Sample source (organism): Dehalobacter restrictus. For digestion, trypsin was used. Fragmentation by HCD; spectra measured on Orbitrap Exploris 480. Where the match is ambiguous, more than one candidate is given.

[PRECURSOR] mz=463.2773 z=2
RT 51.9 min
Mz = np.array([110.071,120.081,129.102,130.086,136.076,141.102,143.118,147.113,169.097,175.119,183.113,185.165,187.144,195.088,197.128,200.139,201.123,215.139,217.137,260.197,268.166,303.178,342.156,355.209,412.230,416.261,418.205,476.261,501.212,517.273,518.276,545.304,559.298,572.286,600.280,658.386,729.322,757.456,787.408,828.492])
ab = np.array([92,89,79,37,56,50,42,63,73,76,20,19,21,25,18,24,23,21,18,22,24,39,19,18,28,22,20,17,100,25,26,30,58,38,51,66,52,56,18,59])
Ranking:
- PAVLEAGLR (0.99)
Monoisotopic mass: 924.5393 Da | Error: +0.8 ppm | Matched intensity: 28% | Bond coverage: 6 of 8 | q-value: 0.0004 | Source protein: Methionine synthase (metH, A0A857DLU9) | Location: 421-429 | Specificity: one end was not made by the enzyme | Order not shown by the fragments: A6-L8
Peak assignments:
a(2): 141.10
b(2): 169.10
y(1): 175.12
b(3): 268.17
y(4): 416.26
y(5): 545.30
y(6): 658.39
y(7): 757.46
y(8): 828.49